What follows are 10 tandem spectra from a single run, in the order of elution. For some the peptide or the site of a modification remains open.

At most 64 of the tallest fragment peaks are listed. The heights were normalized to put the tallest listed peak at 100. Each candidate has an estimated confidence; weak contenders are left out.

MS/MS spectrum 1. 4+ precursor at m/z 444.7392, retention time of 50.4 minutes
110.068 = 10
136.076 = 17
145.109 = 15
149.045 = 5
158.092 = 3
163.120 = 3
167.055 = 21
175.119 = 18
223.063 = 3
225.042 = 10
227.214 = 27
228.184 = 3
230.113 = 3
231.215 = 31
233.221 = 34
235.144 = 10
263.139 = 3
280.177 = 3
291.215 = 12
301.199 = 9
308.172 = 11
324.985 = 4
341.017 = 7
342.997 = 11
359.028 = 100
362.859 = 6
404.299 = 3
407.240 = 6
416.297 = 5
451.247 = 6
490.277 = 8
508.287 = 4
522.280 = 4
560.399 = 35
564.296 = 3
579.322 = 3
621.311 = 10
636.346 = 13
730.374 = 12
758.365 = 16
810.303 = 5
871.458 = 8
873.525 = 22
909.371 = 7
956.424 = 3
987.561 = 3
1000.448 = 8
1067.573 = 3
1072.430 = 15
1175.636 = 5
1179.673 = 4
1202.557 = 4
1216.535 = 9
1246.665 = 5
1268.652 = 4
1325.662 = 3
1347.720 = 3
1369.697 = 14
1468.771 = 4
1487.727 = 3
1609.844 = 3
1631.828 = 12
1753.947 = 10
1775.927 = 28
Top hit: no reliable match
Neutral mass: 1774.928 Da

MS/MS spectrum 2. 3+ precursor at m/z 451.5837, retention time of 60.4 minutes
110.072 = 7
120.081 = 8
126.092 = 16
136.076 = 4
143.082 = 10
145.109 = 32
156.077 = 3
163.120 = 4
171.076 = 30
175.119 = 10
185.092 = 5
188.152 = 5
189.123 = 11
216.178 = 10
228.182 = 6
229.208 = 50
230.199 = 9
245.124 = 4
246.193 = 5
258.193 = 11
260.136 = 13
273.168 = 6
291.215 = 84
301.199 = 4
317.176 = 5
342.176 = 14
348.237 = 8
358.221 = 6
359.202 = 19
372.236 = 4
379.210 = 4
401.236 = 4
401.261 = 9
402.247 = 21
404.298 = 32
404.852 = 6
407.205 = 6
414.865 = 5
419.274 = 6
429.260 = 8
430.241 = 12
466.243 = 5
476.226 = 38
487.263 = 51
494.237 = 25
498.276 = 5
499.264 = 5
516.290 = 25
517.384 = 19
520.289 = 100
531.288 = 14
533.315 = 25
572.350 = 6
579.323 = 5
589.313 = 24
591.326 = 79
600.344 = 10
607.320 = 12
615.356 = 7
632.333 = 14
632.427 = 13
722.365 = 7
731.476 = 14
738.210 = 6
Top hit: (itraq4)-DFSLITTAPSR via the M+1 peak (prob. 0.99)
Neutral mass: 1351.729 Da (M+1 peak)
Assignments: 175.119 y1, 359.202 y3, 430.241 y4, 531.288 y5, 632.333 y6, 260.136 b1, 407.205 b2, 494.237 b3, 607.320 b4, 245.124 y2-NH3, 342.176 y3-NH3, 476.226 b3-H2O, 589.313 b4-H2O, 379.210 a2, 466.243 a3, 579.323 a4, 120.081 Imm-F, 145.109 intact tag

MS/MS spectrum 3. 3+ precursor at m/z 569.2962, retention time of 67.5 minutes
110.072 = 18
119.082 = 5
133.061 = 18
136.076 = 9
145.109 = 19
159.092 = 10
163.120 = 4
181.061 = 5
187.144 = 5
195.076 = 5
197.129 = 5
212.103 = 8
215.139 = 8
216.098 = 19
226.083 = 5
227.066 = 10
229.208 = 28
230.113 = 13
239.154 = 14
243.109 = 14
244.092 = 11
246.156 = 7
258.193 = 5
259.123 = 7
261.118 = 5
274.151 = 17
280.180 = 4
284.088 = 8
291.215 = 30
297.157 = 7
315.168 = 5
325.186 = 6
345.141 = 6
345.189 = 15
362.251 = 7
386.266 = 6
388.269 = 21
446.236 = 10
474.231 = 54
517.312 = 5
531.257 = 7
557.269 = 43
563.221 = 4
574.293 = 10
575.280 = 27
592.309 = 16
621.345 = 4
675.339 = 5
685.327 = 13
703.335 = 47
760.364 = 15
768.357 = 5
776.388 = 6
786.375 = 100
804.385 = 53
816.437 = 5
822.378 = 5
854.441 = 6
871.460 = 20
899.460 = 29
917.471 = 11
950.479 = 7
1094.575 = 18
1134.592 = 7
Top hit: (itraq4)-EAETQTIVSQITQN (prob. 0.99)
Error: +0.9 ppm
Neutral mass: 1704.867 Da
Assignments: 133.061 y1, 261.118 y2, 274.151 b1, 345.189 b2, 474.231 b3, 575.280 b4, 703.335 b5, 804.385 b6, 917.471 b7, 243.109 y2-H2O, 244.092 y2-NH3, 345.141 y3-NH3, 557.269 b4-H2O, 685.327 b5-H2O, 786.375 b6-H2O, 899.460 b7-H2O, 246.156 a1, 446.236 a3, 675.339 a5, 776.388 a6, 187.144 internal-TI-CO, 197.129 internal-TI-H2O, 212.103 internal-TQ-H2O, 215.139 internal-TI, 216.098 internal-SQ, 230.113 internal-TQ, 297.157 internal-VSQ-H2O, 315.168 internal-VSQ, 145.109 intact tag

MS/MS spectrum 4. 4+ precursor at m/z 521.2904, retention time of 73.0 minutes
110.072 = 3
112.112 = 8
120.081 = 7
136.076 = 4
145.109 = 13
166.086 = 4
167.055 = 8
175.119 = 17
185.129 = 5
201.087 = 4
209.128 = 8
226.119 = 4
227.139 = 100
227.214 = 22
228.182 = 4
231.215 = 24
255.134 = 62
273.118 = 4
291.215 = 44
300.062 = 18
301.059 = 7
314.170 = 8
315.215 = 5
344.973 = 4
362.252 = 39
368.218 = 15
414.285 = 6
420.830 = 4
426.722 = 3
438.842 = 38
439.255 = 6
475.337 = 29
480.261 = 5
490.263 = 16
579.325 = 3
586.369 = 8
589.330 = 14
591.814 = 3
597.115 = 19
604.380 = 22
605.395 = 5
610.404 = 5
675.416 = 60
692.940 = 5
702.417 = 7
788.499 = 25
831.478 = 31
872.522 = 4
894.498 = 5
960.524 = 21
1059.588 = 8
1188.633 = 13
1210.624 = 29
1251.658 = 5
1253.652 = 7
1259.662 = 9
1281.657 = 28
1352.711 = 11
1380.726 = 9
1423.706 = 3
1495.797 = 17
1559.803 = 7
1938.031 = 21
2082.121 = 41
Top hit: unidentified
Neutral mass: 2081.132 Da

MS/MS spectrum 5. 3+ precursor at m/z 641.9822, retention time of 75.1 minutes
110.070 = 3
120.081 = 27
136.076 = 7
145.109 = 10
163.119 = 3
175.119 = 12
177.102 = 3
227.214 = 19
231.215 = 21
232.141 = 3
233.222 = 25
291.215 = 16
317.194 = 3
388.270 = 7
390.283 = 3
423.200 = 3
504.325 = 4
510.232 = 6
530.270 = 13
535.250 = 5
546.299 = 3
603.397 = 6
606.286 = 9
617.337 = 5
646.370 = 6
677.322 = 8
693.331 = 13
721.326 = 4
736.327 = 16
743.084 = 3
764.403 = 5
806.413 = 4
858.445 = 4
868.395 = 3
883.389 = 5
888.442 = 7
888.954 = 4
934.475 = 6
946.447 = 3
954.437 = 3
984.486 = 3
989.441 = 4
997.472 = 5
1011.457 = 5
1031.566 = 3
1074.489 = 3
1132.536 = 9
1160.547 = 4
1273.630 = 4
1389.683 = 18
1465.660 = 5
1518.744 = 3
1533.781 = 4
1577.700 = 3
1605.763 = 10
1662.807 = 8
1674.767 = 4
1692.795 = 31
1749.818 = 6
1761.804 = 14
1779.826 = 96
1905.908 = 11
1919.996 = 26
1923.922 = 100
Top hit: no peptide assigned
Neutral mass: 1922.925 Da

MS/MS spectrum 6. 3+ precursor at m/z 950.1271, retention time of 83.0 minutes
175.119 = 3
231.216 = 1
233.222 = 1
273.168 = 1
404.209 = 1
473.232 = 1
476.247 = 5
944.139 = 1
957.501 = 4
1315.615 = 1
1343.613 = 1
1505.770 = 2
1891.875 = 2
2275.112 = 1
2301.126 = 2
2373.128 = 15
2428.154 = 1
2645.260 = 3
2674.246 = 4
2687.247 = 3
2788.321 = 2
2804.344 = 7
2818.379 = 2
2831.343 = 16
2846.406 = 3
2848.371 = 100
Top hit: (itraq4)-GAMSPLENFTEGSTFRPVIGDTAER and a sodium ion in place of a proton (+21.982 Da), position not fixed by the fragments (prob. 0.40) or something else (prob. 0.60)
Neutral mass: 2847.359 Da
Assignments: 175.119 y1, 476.247 y4, 957.501 y9, 1505.770 y14, 273.168 b2, 404.209 b3, 1343.613 b11, 1891.875 b16, 2373.128 b21, 2674.246 b24, 2428.154 y22-NH3, 1315.615 y24-NH3 2+, 473.232 b4-H2O, 2848.371 parent

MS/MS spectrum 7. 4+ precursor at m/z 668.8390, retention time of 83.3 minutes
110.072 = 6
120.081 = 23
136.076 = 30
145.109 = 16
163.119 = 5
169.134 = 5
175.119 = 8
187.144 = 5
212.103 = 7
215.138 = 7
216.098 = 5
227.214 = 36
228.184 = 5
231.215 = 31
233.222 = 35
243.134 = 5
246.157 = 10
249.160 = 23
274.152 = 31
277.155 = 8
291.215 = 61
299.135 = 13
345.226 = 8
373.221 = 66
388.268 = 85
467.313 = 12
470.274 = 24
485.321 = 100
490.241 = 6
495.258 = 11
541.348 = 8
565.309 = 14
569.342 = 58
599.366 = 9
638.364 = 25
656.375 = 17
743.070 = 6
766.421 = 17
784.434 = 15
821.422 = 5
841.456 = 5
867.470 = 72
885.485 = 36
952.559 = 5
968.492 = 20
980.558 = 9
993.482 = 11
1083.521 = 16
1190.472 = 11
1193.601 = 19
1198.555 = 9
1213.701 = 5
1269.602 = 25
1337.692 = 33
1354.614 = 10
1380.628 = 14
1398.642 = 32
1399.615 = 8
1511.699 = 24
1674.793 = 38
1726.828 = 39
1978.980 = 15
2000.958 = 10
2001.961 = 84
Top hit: (itraq4)-EVPVSQTIYIEADDFAENPPK(itraq4) + a sodium ion in place of a proton (+21.982 Da) (site open) (prob. 0.90)
Neutral mass: 2671.327 Da
Assignments: 291.215 y1, 388.268 y2, 485.321 y3, 599.366 y4, 1083.521 y8, 1198.555 y9, 1398.642 y11, 274.152 b1, 373.221 b2, 470.274 b3, 569.342 b4, 656.375 b5, 784.434 b6, 885.485 b7, 1726.828 b14, 467.313 y3-H2O, 1380.628 y11-H2O, 638.364 b5-H2O, 766.421 b6-H2O, 867.470 b7-H2O, 980.558 b8-H2O, 246.157 a1, 345.226 a2, 541.348 a4, 187.144 internal-TI-CO, 212.103 internal-NP, 215.138 internal-TI, 216.098 internal-SQ, 243.134 internal-IE, 249.160 internal-IY-CO, 277.155 internal-IY, 120.081 Imm-F, 136.076 Imm-Y, 145.109 intact tag

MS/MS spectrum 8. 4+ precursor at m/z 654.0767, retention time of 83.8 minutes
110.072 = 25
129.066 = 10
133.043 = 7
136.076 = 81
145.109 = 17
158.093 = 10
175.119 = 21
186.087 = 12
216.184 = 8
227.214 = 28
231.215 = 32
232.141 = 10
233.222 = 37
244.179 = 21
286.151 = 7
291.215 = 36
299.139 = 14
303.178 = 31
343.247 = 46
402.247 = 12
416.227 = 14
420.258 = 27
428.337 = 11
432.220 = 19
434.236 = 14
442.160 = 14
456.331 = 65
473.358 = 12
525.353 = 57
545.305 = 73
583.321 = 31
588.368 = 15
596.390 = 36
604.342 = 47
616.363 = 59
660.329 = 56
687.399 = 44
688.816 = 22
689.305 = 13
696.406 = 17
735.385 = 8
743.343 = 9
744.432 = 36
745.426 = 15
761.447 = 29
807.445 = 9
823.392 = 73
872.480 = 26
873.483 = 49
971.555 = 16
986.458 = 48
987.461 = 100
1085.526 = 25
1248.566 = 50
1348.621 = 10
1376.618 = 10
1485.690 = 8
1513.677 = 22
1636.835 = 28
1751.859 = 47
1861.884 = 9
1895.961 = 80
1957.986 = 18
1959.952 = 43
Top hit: (itraq4)-STTLGMQTFDQHLYQLYEK(itraq4) with a sodium ion in place of a proton (+21.982 Da); the site is not settled (prob. 0.90)
Neutral mass: 2612.278 Da
Assignments: 291.215 y1, 420.258 y2, 583.321 y3, 696.406 y4, 232.141 b1, 434.236 b3, 604.342 b5, 735.385 b6, 1248.566 b10, 1376.618 b11, 1513.677 b12, 402.247 y2-H2O, 1861.884 y13-NH3, 416.227 b3-H2O, 1348.621 a11, 1485.690 a12, 110.072 Imm-H, 136.076 Imm-Y, 145.109 intact tag

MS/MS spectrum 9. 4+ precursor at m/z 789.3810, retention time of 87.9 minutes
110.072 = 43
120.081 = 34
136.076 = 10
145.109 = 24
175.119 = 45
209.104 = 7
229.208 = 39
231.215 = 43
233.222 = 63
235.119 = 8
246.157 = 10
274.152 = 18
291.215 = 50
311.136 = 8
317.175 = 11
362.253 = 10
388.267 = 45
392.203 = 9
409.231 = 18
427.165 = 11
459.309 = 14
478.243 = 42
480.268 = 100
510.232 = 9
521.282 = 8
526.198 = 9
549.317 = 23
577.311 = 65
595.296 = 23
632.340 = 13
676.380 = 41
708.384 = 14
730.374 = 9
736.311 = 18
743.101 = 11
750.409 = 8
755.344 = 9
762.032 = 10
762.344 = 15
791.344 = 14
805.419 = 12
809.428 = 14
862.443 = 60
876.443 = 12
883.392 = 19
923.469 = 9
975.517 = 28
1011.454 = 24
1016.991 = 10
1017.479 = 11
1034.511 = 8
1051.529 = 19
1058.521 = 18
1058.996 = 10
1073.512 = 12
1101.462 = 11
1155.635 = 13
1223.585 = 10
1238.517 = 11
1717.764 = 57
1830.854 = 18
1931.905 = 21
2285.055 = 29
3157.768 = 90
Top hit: (itraq4)-EFGVVEGLM(ox)TTIHAYTGDQNTLDAPHR, carrying a sodium ion in place of a proton (+21.982 Da) at an undetermined site (prob. 0.90)
Neutral mass: 3153.495 Da
Assignments: 175.119 y1, 409.231 y3, 480.268 y4, 595.296 y5, 708.384 y6, 809.428 y7, 923.469 y8, 1051.529 y9, 755.344 y13 2+, 1717.764 y15, 1830.854 y16, 1931.905 y17, 274.152 b1, 478.243 b3, 577.311 b4, 676.380 b5, 805.419 b6, 862.443 b7, 392.203 y3-NH3, 1034.511 y9-NH3, 246.157 a1, 549.317 a4, 209.104 internal-HA, 235.119 internal-PH, 110.072 Imm-H, 120.081 Imm-F, 136.076 Imm-Y, 145.109 intact tag

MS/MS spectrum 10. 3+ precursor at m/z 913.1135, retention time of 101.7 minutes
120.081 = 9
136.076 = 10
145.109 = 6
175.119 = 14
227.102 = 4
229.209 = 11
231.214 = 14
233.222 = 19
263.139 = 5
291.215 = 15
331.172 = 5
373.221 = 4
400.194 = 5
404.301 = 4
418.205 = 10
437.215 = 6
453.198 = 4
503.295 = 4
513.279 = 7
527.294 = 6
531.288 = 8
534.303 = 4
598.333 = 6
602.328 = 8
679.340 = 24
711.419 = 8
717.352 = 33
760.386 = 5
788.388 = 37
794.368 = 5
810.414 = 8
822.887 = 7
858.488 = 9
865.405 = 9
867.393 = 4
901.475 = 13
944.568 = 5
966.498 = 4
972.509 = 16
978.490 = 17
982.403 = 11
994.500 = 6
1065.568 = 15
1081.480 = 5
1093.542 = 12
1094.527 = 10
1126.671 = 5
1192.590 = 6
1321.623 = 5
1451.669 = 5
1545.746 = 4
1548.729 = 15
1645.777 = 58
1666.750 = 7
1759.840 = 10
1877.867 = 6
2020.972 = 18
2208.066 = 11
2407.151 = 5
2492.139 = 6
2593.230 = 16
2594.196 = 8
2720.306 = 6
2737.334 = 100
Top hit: (itraq4)-GESIADALAVPPEEVDIADIEFDR + a sodium ion in place of a proton (+21.982 Da) (site open) (prob. 0.90)
Neutral mass: 2736.319 Da
Assignments: 175.119 y1, 437.215 y3, 679.340 y5, 794.368 y6, 865.405 y7, 978.490 y8, 1192.590 y10, 1321.623 y11, 1666.750 y14, 2020.972 y18, 2407.151 y22, 331.172 b2, 418.205 b3, 531.288 b4, 602.328 b5, 717.352 b6, 788.388 b7, 901.475 b8, 972.509 b9, 1545.746 b14, 1759.840 b16, 400.194 b3-H2O, 513.279 b4-H2O, 503.295 a4, 2737.334 parent, 120.081 Imm-F, 145.109 intact tag

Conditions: The sample analysed here came from Neisseria gonorrhoeae. Recorded for this sample: material: cells; medium: GC agar; time: 20 h growth; extract: whole-cell lysate, tryptic peptides; itraq channels: reference strain ATCC 49226 (114) and three cephalosporin-resistant clinical isolates (115, 116, 117). Digestion was done with trypsin. What were the spectra measured on? Q Exactive.